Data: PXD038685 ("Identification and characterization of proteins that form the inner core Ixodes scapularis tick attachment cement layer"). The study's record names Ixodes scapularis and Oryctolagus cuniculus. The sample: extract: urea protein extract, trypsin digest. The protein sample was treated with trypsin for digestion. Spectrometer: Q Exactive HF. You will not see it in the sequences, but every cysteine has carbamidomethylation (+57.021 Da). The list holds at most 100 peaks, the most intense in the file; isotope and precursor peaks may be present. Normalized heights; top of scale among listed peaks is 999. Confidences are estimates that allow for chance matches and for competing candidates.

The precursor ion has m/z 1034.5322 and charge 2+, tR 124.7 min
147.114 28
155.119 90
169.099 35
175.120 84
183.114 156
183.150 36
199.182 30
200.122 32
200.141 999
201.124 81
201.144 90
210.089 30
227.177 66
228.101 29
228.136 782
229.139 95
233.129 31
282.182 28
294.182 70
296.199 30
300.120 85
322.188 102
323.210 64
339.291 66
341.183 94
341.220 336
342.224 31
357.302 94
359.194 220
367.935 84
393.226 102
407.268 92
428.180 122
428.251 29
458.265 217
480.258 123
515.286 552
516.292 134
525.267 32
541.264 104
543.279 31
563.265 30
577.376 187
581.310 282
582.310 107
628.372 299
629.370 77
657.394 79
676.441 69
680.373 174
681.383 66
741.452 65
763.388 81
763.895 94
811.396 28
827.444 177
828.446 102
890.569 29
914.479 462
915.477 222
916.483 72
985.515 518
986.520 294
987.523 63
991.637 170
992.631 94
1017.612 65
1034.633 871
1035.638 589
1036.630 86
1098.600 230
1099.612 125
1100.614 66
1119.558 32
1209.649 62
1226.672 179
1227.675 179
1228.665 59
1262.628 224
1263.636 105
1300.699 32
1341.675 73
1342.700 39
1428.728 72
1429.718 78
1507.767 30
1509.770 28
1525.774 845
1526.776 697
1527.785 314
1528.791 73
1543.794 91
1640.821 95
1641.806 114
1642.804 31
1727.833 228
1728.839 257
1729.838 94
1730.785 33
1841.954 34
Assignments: 175.12 -> y1 +R, 322.19 -> y2 +F, 393.23 -> y3 +A, 480.26 -> y4 +S, 581.31 -> y5 +T, 680.37 -> y6 +V, 827.44 -> y7 +F, 914.48 -> y8 +S, 985.52 -> y9 +A, 1098.60 -> y10 +L, 1226.67 -> y11 +Q, 1341.68 -> y12 +D, 1428.73 -> y13 +S, 1525.77 -> y14 +P, 763.39 -> y14²⁺, 1640.82 -> y15 +D, 1727.83 -> y16 +S, 228.14 -> b2 +NI, 341.22 -> b3 +I, 428.25 -> b4 +S, 543.28 -> b5 +D, 1507.77 -> y14-H2O, 323.21 -> b3-H2O, 525.27 -> b5-H2O, 200.14 -> a2, 515.29 -> a5, 183.11 -> internal-IS-H2O, 199.18 -> internal-II-CO, 201.12 -> internal-IS, 227.18 -> internal-II, 300.12 -> internal-SDP, 359.19 -> internal-VTSA, 428.18 -> internal-PSDQ, 541.26 -> internal-PSDQL, 201.14 -> a2+i, 229.14 -> b2+i, 342.22 -> b3+i, 516.29 -> a5+i, 582.31 -> y5+i, 681.38 -> y6+i, 763.90 -> y14²⁺+i, 828.45 -> y7+i, 915.48 -> y8+i, 916.48 -> y8+2i, 986.52 -> y9+i, 987.52 -> y9+2i, 1099.61 -> y10+i, 1100.61 -> y10+2i, 1227.68 -> y11+i, 1526.78 -> y14+i, 1527.79 -> y14+2i, 1528.79 -> y14+3i, 1728.84 -> y16+i, 1729.84 -> y16+2i
First choice: NIISDPSDQLASFVTSAFR, secure
Chemical formula: C91H142N24O31
Theoretical neutral mass: 2067.0273 Da
Mass error: +10.9 ppm
Share of listed intensity explained: 69%
Backbone bonds with an ion: 17 of 18
Observed mass: 2067.050 Da
Residues the ladder does not order: N1-I2